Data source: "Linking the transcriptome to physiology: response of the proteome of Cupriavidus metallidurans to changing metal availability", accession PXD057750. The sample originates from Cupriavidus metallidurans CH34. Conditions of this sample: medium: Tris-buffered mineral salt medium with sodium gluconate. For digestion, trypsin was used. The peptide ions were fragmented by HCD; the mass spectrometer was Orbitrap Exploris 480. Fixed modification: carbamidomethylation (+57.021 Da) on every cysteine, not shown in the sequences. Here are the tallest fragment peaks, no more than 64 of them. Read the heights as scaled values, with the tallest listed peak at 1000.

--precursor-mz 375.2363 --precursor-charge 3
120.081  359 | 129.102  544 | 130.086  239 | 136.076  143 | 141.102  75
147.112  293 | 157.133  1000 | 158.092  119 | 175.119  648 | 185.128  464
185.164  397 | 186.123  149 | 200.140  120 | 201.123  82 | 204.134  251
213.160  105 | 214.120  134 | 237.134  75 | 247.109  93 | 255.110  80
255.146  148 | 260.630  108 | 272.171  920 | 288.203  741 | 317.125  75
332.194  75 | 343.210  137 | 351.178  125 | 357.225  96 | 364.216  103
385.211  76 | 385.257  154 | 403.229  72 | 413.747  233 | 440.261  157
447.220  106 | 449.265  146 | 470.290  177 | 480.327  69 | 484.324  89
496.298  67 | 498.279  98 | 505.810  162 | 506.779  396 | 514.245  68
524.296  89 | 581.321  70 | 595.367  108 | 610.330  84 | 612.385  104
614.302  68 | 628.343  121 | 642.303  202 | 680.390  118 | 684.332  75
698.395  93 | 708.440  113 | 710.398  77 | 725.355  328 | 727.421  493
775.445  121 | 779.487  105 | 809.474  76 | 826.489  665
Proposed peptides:
1. IAIVGRPNVGK (50%)
2. IALVGRPNVGK (50%)
Leucine and isoleucine cannot be told apart here.
Assignments (best match):
  157.133 a2
  826.489 y8
  129.102 y1-18
  727.421 y7
  185.128 b2
  147.112 y1
  204.134 y2
  130.086 y1-17
  413.747 y8(2+)
  470.290 y9(2+)
  505.810 y10(2+)
  186.123 y2-18
  364.216 y7(2+)
  710.398 y7-17